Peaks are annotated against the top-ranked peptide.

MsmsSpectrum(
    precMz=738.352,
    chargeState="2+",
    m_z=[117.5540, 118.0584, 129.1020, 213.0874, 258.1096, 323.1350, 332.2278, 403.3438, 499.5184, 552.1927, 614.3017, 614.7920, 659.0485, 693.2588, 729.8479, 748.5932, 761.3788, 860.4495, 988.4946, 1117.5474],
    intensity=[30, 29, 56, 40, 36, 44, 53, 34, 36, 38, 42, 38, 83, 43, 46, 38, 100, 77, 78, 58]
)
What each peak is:
129.1020 y1-H2O
213.0874 b2-H2O
258.1096 int. QE
332.2278 y3
614.3017 y10-H2O²⁺
614.7920 y10-NH3²⁺
729.8479 prec-NH3²⁺
761.3788 y6
860.4495 y7
988.4946 y8
1117.5474 y9
Match: ETQEQVE[+57.0215]NEGKK (prob. 0.20); alternatively ETQEQVENE[+57.0215]GKK (prob. 0.20)
Localization is not certain.
Neutral mass: 1474.689 Da

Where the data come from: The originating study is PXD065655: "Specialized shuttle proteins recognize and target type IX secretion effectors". The analysed material came from Flavobacterium johnsoniae. Recorded for this sample: strain: CJ1827 (streptomycin-resistant derivative of ATCC 17061); material: cell lysate; medium: Casitone Yeast Extract (CYE); extract: anti-GFP co-immunoprecipitation after DSSO cross-linking. The proteins were cleaved with trypsin. Acquisition instrument: Q Exactive Plus. Fragment m/z values are singly charged equivalents where a charge could be assigned, and as recorded otherwise.